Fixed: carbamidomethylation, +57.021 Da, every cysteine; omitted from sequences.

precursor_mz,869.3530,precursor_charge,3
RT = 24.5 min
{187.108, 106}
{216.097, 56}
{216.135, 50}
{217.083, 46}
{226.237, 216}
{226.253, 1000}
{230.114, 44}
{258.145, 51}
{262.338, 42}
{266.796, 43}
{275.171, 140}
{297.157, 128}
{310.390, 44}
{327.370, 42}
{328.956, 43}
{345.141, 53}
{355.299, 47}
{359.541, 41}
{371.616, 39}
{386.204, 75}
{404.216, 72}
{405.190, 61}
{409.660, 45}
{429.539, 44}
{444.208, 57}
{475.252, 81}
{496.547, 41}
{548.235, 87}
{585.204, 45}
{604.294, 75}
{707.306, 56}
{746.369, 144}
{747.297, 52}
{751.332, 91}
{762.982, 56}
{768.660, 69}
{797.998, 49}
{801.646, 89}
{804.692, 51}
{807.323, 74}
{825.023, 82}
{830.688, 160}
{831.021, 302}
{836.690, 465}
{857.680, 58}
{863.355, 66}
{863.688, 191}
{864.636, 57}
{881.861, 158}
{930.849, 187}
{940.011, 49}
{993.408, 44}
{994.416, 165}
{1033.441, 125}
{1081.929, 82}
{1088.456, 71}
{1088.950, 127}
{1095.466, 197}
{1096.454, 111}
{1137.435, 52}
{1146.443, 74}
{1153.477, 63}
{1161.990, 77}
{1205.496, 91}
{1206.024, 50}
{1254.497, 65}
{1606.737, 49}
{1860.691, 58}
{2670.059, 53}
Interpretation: VSQESSKPGDAS(+79.97)EETNEM(+15.99)EAEQK
Probability correct: 99%
Competing matches: -
Molecular formula: C99H161N28O50PS
Monoisotopic mass: 2605.0375 Da
Error: -0.1 ppm
Share of listed intensity explained: 46%
Cleavages seen: 11 of 22
Residues whose order the peaks leave open: V1-S2, S5-K7, P8-E14, N16-E17, Q22-K23
Peak labels:
m/z 836.690: parent-H3PO4³⁺
m/z 1095.466: y9
m/z 863.688: parent-NH3³⁺
m/z 930.849: y16²⁺
m/z 994.416: y8
m/z 881.861: y16-H3PO4²⁺
m/z 746.369: b7
m/z 275.171: y2
m/z 297.157: b3-H2O
m/z 187.108: b2
m/z 751.332: y6
m/z 548.235: y9²⁺
m/z 1081.929: y19²⁺
m/z 475.252: y4
m/z 604.294: y5
m/z 386.204: y3-H2O
m/z 807.323: y21³⁺
m/z 1146.443: y20²⁺
m/z 404.216: y3
m/z 863.355: parent-H2O³⁺
m/z 1860.691: y16
m/z 444.208: b4
m/z 707.306: b14-H3PO4²⁺
m/z 216.097: int SQ
m/z 345.141: int SQE
m/z 1137.435: y20-H2O²⁺
m/z 747.297: b14-H2O²⁺
m/z 258.145: y2-NH3
m/z 216.135: int SK
m/z 217.083: int ES

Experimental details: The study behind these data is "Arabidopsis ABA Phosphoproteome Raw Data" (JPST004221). Taxon: Arabidopsis thaliana. Phosphopeptides enriched by HAMMOC (hydroxy acid-modified metal oxide chromatography); label-free quantification by data-dependent acquisition on a Q Exactive. Experimental condition: strain: Col-0; genotype: wild type; material: root; treatment: abscisic acid (ABA); dose: 50 µM; time: 0 min; extract: phosphopeptide enrichment (HAMMOC). Proteins were cut into peptides with trypsin. Mass spectrometer: Q Exactive. Fragmentation method: HCD.